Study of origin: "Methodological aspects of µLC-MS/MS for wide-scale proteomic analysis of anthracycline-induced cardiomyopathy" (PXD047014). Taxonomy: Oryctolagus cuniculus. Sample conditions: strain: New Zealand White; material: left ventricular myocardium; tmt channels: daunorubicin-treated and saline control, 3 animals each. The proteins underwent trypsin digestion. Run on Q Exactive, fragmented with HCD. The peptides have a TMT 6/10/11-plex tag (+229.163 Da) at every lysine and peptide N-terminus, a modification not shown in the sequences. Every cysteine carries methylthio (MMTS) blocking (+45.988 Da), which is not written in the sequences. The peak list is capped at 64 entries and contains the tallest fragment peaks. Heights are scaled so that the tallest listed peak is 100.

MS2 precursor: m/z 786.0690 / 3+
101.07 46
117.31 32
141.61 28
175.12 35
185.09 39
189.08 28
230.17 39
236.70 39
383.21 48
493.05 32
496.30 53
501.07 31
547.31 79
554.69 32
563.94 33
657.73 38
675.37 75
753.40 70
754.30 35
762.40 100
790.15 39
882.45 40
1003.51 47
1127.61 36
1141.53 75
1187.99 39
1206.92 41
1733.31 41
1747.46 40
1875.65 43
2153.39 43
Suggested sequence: SMVQSPSGVIMQEAADIHAR - confident
Molecular formula: C96[13C]4H167N28[15N]O32S2 | Calculated monoisotopic mass: 2355.1878 Da | Cleavages seen: 10 of 19 | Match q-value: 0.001 | Taxon: Oryctolagus cuniculus | Order taken from the database: S1-V3, P6-G8, V9-I10, M11-Q12, A14-D16, H18-A19
What each peak is:
  175.12 y1
  383.21 y3
  496.30 y4
  753.40 y7
  882.45 y8
  1141.53 y10
  547.31 b3
  675.37 b4
  762.40 b5
  1003.51 b8
  185.09 internal SP
  101.07 imm. Q
  230.17 tag ion